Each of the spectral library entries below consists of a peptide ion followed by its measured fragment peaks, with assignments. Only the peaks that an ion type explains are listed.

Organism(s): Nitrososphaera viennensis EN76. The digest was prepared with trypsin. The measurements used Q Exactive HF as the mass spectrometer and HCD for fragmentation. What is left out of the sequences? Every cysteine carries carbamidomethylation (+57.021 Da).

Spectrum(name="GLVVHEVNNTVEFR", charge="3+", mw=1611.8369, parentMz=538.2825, mass=[143.117,158.092,171.112,175.118,270.180,305.160,322.186,336.201,366.176,433.218,451.228,465.244,506.306,532.279,550.297,614.291,622.803,635.349,651.344,713.362,734.417,765.389,848.463,862.404,879.426,962.497,978.495,1090.521,1107.540], ab=[100,11,31,71,17,7,55,12,18,8,69,16,8,9,77,17,18,16,24,8,16,11,16,9,11,13,8,10,11], ion=["a_2","y_1-NH3","b_2","y_1","b_3","y_2-NH3","y_2","internal VVH","internal VHE","y_3-H2O","y_3","internal VVHE","b_5","b_10(2+)","y_4","y_10-NH3(2+)","y_10(2+)","b_6","y_5","y_12-NH3(2+)","b_7","y_6","b_8","y_7-NH3","y_7","b_9","y_8","y_9-NH3","y_9"])
Confidence in the match: 0.99

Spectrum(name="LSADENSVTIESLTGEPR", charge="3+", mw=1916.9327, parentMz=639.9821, mass=[158.092,159.076,173.128,175.118,183.112,187.143,197.128,201.123,215.139,243.133,254.149,255.144,272.171,344.180,359.119,371.197,387.186,401.212,458.234,516.226,541.270,559.282,672.366,699.292,717.303,741.387,759.397,798.356,799.347,816.369,870.429,888.439,899.406,917.417,983.513,1001.522,1012.493,1030.508,1084.561,1102.572,1228.557], ab=[4,3,24,15,7,21,4,26,15,8,6,19,68,5,4,5,7,5,61,4,4,100,24,11,11,5,63,6,7,11,21,55,28,12,4,16,9,3,9,23,10], ion=["y_1-NH3","internal SA","a_2","y_1","b_2-H2O","internal TI-CO","internal TI-H2O","b_2","internal TI","internal IE","b_3-H2O","y_2-NH3","y_2","internal TIE","internal DEN","y_7-H2O(2+)","b_4","y_3","y_4","b_5","y_5-H2O","y_5","y_6","b_7-H2O","b_7","y_7-H2O","y_7","b_8-H2O","b_8-NH3","b_8","y_8-H2O","y_8","b_9-H2O","b_9","y_9-H2O","y_9","b_10-H2O","b_10","y_10-H2O","y_10","b_12-H2O"])
Confidence in the match: 0.99